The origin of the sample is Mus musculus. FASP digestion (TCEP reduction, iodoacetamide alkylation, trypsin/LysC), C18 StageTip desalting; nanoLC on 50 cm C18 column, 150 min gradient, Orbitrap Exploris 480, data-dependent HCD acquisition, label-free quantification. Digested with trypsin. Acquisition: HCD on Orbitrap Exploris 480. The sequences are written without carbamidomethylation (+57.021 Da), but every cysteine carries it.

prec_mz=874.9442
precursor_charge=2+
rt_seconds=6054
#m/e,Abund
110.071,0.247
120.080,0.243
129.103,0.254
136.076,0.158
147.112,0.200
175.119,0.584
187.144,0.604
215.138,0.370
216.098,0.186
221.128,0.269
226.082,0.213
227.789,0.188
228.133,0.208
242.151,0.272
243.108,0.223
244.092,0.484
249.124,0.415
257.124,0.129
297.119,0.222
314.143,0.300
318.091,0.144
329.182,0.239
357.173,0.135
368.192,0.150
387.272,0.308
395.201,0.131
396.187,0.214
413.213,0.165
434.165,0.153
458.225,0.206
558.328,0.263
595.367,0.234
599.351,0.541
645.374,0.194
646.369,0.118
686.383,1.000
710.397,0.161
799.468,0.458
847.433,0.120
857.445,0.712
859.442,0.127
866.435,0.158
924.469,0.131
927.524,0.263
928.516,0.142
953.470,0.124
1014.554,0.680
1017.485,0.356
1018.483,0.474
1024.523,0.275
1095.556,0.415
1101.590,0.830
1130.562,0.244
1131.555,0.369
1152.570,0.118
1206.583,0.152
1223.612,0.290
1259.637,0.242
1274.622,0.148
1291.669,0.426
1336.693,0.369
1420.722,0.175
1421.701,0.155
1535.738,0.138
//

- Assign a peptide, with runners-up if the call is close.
  TLNEW[Trp->Kynurenin]SSQISPDLVR (0.90)

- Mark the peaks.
  y1+ at 175.119, y3+ at 387.272, y5+ at 599.351, y6+ at 686.383, y7+ at 799.468, y8+ at 927.524, y9+ at 1014.554, y10+ at 1101.590, y11+ at 1291.669, b2+ at 215.138, b3+ at 329.182, b4+ at 458.225, a2+ at 187.144, precursor-NH3++ at 866.435, internal-NEW[Trp->Kynurenin] at 434.165

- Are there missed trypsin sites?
  Zero missed sites.